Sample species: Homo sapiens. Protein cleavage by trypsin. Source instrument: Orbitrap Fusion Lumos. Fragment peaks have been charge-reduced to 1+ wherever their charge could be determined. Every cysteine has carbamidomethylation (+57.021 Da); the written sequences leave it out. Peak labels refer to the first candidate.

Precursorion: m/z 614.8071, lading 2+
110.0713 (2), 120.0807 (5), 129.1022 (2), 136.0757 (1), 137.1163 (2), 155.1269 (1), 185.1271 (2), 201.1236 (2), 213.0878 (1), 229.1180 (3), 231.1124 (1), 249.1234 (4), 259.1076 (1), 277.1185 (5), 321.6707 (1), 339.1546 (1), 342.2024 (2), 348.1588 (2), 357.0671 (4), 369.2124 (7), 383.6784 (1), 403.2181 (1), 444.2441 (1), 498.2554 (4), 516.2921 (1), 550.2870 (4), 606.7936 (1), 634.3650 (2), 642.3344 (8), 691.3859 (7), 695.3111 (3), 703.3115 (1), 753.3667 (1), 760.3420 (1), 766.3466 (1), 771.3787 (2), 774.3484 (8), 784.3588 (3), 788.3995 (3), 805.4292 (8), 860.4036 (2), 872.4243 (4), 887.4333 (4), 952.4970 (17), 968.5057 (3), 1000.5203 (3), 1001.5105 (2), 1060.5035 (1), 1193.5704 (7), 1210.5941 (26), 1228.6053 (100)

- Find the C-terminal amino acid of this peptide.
  R = arginine.

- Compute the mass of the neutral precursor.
  Using (m/z − 1.00728) × 2, the mass is 1227.600 Da.

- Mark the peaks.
  185.1271: y1 +R(+10.01), 369.2124: y3 +PS, 498.2554: y4 +E, 634.3650: y5 +K(+8.01), 691.3859: y6 +G, 805.4292: y7 +N, 403.2181: y7^2, 952.4970: y8 +F, 550.2870: y9^2 +F, 277.1185: b2 +EF, 860.4036: b7, 788.3995: y7-NH3, 259.1076: b2-H2O, 249.1234: a2, 1228.6053: p, 120.0807: imm F

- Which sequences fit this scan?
  1. EFFNGK(+8.01)EPSR(+10.01) (99%)

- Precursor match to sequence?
  Calc. m/z 614.8074, error -0.5 ppm.

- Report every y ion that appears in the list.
  y1, y3, y4, y5, y6, y7, y8 and y9.

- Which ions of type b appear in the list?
  b2 and b7.

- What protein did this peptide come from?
  Endoplasmic reticulum chaperone BiP (HSPA5, P11021), residues 377 to 386.